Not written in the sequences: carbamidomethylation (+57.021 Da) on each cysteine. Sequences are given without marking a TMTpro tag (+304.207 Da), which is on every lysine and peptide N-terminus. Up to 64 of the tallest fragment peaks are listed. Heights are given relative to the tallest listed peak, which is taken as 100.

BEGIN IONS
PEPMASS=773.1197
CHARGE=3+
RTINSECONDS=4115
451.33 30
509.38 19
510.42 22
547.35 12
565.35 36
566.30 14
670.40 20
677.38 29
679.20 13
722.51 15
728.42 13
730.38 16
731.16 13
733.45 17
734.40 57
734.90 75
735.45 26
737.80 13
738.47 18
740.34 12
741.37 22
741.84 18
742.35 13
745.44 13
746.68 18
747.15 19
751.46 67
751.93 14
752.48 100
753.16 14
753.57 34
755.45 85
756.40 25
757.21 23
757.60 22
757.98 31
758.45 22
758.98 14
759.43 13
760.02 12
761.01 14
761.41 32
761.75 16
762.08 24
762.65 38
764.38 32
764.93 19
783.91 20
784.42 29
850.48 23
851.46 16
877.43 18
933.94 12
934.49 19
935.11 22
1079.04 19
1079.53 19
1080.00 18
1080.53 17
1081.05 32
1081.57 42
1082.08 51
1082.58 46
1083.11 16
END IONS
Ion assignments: 451.33 [y1] | 547.35 [y2-18] | 565.35 [y2] | 566.30 [y2 isotope] | 670.40 [b7^2] | 733.45 [y3-18] | 734.90 [b8^2] | 751.46 [y3] | 755.45 [y10^2] | 783.91 [b9^2] | 850.48 [y4] | 933.94 [b11^2]
Possible identities: {"AKPEASFQVWNK": 0.99}
Modifications: only the fixed ones | Explained intensity: 25% | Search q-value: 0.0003 | Protein match: Beta-galactoside alpha-2,6-sialyltransferase 1 (ST6GAL1, P15907) | Location: 87-98 | Measured neutral mass: 2316.337 Da

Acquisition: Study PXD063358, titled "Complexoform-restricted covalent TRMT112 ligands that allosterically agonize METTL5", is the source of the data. Sample organism: Homo sapiens. Recorded for this sample: strain: Ramos; material: cells; extract: streptavidin enrichment of probe-labelled proteins (protein-directed ABPP); method: TMT multiplex, MS3, Orbitrap; multiplexed conditions: DMSO or competitors FWG-1A, FWG-1B, FWG-2A, FWG-2B (50 µM, 3 h) followed by alkyne probes FWG-3A, FWG-3B, FWG-4A, FWG-4B (10 µM, 1 h); fraction: 09. The protein sample was treated with trypsin for digestion. For these spectra the fragmentation method was CID. Expect fragment mass errors of up to 0.5 m/z.